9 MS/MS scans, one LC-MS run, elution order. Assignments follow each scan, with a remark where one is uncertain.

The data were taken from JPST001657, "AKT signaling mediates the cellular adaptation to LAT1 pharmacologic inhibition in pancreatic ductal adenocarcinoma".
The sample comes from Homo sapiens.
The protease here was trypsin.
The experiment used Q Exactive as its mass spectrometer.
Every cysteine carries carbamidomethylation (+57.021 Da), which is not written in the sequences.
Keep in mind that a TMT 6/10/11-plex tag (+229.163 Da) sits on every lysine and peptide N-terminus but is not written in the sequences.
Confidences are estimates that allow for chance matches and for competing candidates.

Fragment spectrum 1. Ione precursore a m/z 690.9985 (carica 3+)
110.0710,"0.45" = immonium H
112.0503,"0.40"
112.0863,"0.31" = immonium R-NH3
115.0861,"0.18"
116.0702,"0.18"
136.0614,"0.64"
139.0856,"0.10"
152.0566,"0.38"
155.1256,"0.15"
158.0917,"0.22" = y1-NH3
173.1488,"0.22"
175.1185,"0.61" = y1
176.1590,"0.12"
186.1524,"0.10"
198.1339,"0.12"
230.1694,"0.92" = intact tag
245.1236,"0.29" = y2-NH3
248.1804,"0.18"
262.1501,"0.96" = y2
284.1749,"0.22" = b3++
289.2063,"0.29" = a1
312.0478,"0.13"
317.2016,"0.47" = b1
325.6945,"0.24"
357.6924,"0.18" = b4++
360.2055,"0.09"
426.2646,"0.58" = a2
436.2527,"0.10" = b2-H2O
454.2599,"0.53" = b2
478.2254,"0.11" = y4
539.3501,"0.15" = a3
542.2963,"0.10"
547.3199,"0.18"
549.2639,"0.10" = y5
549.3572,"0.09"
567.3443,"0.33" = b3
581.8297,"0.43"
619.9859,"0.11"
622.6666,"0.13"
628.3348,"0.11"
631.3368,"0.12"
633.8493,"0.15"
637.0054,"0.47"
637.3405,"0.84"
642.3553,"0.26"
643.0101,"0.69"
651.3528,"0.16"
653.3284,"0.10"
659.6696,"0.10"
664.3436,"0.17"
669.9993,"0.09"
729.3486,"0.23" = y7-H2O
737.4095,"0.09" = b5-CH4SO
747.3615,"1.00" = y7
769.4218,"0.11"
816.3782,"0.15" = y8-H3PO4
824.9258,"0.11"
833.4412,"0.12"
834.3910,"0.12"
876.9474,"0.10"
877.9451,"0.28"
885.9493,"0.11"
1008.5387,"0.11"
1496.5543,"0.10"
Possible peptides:
* SHLM[Oxidation]STVRS[Phospho]PTASESR (confidence 50%)
* SHLM[Oxidation]S[Phospho]TVRSPTASESR (confidence 30%)
* SHLM[Oxidation]ST[Phospho]VRSPTASESR (confidence 15%)
Protein match: Folliculin (FLCN, Q8NFG4) | Location: 563-578 | Protein's organism: Homo sapiens

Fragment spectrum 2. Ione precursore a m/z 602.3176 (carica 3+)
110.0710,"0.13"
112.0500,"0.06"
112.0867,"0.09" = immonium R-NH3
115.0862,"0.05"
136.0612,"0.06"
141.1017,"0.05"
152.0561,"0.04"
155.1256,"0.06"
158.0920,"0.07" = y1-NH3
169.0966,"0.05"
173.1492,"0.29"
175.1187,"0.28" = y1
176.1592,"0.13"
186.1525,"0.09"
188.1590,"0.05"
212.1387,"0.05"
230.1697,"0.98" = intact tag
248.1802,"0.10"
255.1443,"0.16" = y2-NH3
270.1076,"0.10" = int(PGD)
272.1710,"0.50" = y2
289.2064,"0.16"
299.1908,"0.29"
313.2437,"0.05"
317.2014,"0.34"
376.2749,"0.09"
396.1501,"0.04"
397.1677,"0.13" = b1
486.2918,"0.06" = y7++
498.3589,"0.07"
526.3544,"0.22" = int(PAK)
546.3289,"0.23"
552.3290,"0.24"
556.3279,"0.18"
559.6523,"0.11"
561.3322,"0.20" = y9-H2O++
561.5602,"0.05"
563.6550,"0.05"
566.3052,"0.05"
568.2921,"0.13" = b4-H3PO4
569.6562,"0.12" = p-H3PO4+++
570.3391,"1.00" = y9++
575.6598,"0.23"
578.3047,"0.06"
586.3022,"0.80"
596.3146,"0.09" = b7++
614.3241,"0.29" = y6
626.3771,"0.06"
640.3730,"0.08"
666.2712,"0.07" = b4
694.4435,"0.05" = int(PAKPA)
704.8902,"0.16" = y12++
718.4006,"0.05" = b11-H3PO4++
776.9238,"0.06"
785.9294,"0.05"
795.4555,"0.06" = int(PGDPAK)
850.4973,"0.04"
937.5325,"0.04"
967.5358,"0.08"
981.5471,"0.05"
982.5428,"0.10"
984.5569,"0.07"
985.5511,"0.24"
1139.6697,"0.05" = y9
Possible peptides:
* S[Phospho]PGDPAKPASSPR (confidence 98%)
Molecular formula: C69[13C]8H128N19[15N]2O26P | Protein match: Holliday junction recognition protein (HJURP, Q8NCD3) | Location: 201-213 | Protein's organism: Homo sapiens

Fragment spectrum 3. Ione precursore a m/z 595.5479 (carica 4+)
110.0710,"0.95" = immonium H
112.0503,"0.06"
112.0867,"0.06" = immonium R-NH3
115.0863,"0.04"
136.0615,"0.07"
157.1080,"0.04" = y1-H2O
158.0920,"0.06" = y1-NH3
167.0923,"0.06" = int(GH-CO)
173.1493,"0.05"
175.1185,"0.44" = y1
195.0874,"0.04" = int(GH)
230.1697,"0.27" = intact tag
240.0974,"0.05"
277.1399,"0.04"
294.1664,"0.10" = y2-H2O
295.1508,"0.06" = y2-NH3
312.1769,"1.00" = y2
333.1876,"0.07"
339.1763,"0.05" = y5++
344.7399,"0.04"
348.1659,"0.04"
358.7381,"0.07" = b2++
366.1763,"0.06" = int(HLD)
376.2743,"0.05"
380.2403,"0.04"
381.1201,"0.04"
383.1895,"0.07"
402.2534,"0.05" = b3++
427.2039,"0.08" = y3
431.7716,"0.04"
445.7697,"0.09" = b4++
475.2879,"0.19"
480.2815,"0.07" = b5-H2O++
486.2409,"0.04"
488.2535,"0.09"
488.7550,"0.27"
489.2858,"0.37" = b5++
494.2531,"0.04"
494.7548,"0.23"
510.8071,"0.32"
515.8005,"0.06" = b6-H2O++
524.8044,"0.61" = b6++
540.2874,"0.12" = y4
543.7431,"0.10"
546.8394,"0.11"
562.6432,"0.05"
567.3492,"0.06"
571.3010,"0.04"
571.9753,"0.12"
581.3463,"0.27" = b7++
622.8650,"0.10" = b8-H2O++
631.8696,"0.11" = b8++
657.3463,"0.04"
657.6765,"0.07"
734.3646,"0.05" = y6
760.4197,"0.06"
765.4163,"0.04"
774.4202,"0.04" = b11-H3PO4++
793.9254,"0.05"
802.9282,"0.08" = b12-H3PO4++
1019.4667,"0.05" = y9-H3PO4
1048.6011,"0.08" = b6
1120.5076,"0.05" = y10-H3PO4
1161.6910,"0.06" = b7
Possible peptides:
* KESSSALTESS[Phospho]GHLDHR (confidence 55%)
* KESSSALTES[Phospho]SGHLDHR (confidence 35%)
* KESSSALT[Phospho]ESSGHLDHR (confidence 5%)
Protein match: Microtubule-actin cross-linking factor 1, isoforms 6/7 (MACF1, O94854) | Location: 169-185 | Protein's organism: Homo sapiens

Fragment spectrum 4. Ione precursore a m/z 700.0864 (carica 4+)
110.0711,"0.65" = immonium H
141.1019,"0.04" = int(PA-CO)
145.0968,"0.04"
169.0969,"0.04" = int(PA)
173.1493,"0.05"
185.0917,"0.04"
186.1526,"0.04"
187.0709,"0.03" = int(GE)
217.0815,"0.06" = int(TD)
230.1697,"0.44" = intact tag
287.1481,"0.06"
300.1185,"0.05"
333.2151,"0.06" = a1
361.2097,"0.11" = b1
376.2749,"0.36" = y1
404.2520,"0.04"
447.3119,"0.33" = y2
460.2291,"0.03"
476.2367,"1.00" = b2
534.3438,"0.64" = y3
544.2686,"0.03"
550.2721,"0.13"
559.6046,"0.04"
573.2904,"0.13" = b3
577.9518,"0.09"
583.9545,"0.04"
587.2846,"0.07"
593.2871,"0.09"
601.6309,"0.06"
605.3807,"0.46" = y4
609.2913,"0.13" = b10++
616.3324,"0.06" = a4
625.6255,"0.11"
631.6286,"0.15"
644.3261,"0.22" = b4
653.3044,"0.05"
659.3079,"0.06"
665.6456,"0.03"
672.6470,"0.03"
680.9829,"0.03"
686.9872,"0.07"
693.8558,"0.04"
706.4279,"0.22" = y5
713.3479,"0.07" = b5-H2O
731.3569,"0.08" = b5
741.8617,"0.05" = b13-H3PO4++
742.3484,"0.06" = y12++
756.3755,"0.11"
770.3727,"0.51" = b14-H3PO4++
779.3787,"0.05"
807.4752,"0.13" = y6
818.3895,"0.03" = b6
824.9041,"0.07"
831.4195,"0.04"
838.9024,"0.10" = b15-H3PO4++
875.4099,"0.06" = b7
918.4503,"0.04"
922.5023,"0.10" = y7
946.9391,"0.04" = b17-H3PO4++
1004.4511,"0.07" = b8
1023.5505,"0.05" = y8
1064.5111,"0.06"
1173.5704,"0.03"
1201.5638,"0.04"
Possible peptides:
* MDPASSGEGRPVS[Phospho]GHTDTTASAK (confidence 99%)
Molecular formula: C106[13C]8H188N31[15N]2O44PS | Protein match: G protein-regulated inducer of neurite outgrowth 1 (GPRIN1, Q7Z2K8) | Location: 377-399 | Protein's organism: Homo sapiens

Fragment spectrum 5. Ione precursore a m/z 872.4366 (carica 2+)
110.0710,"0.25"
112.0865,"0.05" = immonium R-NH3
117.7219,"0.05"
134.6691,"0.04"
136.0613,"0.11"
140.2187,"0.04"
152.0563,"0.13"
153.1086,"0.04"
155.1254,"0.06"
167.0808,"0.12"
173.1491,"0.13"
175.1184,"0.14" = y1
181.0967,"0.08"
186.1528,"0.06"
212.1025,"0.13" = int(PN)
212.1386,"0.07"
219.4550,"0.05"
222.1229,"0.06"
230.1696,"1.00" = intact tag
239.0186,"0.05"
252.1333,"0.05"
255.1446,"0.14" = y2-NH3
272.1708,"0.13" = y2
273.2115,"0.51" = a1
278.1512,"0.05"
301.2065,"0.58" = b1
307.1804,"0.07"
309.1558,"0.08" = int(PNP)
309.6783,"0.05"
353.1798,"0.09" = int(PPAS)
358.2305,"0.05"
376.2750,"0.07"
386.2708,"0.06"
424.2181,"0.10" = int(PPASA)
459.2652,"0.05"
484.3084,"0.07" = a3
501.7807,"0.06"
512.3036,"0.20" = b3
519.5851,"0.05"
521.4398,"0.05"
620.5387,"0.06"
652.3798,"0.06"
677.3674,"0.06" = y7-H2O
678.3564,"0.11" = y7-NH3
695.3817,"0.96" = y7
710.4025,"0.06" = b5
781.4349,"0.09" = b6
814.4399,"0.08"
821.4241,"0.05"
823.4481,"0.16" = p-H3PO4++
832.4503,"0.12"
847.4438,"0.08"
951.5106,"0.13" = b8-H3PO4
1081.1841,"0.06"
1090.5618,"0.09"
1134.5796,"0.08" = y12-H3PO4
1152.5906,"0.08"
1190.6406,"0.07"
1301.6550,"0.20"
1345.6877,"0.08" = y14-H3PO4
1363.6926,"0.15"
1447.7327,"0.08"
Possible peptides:
* APNPTATS[Phospho]PPASAPR (confidence 90%)
* APNPTAT[Phospho]SPPASAPR (confidence 10%)
Molecular formula: C69[13C]4H120N20[15N]O26P | Protein match: Coiled-coil domain-containing protein 71 (CCDC71, Q8IV32) | Location: 90-104 | Protein's organism: Homo sapiens

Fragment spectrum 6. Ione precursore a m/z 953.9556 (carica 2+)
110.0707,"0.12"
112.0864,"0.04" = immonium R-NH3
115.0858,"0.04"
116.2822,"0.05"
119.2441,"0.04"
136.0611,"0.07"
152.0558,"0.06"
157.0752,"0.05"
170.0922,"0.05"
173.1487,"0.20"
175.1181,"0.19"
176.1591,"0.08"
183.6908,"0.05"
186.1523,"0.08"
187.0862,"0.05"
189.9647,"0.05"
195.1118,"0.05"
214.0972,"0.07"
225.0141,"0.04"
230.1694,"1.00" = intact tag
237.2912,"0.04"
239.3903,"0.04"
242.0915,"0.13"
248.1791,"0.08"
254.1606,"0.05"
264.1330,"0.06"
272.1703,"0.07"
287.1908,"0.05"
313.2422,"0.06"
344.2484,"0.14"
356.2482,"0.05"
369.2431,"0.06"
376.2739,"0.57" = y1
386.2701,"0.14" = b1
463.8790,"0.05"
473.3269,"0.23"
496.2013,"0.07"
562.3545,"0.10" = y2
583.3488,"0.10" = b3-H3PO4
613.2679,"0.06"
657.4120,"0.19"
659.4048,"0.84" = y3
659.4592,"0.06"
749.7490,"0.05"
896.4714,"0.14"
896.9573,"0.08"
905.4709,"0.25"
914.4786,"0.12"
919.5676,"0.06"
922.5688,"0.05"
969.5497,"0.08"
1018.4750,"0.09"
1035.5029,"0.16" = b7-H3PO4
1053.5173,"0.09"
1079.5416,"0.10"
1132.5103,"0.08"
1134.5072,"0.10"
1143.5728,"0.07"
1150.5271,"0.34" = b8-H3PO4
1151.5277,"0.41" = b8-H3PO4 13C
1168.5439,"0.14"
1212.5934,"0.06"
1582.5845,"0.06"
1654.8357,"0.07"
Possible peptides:
* RQS[Phospho]SSYDDPWK (confidence 45%)
* RQSS[Phospho]SYDDPWK (confidence 30%)
* RQSSS[Phospho]YDDPWK (confidence 25%)
Protein match: RalBP1-associated Eps domain-containing protein 1 (REPS1, Q96D71) | Location: 270-280 | Protein's organism: Homo sapiens

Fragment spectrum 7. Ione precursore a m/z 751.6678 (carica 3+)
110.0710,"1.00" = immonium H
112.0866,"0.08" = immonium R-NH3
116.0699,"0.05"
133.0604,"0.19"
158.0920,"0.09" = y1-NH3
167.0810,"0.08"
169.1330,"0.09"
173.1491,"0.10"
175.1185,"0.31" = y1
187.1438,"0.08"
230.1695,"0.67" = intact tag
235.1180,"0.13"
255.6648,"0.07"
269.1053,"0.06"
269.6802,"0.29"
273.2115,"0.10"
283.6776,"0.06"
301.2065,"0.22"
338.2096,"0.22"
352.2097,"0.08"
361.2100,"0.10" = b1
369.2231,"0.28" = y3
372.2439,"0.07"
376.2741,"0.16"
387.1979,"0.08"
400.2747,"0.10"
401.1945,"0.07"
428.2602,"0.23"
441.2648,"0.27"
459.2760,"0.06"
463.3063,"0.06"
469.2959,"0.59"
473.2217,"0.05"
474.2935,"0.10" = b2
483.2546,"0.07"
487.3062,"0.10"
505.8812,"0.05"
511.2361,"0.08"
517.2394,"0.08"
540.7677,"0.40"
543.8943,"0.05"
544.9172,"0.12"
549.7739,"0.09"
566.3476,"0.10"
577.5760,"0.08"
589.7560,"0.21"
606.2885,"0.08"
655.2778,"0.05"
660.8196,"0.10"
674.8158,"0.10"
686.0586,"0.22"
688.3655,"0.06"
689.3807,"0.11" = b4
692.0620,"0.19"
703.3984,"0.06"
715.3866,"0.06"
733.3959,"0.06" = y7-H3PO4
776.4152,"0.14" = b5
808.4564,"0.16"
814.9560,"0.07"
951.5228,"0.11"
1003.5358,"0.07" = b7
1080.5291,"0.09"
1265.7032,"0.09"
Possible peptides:
* MITNSLNHDS[Phospho]PPST[Phospho]PPR (confidence 70%)
* MITNSLNHDS[Phospho]PPS[Phospho]TPPR (confidence 25%)
Protein match: Uncharacterized protein C19orf47 (C19orf47, Q8N9M1) | Location: 142-158 | Protein's organism: Homo sapiens

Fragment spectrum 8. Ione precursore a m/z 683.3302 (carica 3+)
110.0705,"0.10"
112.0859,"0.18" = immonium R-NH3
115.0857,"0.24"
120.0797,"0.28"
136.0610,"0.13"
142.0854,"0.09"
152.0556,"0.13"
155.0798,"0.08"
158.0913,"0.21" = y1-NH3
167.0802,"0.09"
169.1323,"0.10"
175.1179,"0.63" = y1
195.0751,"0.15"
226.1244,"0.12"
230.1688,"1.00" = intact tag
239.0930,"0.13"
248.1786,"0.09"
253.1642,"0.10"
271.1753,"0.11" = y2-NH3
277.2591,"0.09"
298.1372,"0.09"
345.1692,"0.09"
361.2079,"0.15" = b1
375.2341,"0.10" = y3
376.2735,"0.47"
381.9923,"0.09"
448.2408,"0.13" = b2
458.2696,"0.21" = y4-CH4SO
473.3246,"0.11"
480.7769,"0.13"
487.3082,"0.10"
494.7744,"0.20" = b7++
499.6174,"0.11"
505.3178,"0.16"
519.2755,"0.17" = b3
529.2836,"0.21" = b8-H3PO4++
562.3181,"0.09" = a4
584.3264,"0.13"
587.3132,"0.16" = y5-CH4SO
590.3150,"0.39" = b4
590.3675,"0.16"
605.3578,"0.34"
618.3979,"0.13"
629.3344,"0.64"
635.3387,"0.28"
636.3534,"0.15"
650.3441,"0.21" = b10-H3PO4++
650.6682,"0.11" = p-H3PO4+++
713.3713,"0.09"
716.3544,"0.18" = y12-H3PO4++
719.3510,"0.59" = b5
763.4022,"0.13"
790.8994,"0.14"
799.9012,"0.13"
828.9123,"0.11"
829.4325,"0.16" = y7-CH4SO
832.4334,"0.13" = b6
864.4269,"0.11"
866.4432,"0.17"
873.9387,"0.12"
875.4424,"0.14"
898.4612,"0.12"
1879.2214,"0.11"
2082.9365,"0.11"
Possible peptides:
* MSAAELRS[Phospho]LEEM[Oxidation]SLR (confidence 99%)
Molecular formula: C78[13C]4H144N22[15N]O31PS2 | Protein match: Unconventional myosin-XVIIIa (MYO18A, Q92614) | Location: 28-42 | Protein's organism: Homo sapiens

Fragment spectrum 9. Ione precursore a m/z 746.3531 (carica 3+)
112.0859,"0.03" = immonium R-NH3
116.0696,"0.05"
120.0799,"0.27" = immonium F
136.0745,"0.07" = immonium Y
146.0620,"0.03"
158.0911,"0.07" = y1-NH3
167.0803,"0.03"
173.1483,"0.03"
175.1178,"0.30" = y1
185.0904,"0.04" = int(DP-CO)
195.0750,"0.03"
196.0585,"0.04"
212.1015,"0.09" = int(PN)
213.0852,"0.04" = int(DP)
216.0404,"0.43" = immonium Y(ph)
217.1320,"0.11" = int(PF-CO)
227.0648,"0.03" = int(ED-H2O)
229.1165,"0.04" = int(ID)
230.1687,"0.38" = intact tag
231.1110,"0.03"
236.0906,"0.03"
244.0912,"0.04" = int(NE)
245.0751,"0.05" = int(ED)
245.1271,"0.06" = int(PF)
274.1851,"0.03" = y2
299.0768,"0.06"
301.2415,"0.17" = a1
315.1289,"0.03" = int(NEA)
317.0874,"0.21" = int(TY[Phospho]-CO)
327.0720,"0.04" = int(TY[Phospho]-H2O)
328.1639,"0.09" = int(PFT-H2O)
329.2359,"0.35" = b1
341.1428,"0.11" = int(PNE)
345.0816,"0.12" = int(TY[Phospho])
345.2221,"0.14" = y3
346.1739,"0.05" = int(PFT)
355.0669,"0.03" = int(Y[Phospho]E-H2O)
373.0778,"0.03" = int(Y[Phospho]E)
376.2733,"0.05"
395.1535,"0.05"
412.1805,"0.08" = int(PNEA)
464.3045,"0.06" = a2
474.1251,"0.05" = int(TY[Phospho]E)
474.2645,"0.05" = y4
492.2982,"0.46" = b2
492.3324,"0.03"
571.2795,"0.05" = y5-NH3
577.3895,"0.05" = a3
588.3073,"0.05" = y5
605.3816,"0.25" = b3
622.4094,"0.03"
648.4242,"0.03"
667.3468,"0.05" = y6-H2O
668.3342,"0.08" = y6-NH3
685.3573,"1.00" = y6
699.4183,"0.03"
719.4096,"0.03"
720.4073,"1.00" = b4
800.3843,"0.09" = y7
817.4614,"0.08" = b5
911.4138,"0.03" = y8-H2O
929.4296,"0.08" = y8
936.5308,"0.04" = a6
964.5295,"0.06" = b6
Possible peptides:
* VYIDPFTY[Phospho]EDPNEAVR (confidence 60%)
* VYIDPFT[Phospho]YEDPNEAVR (confidence 35%)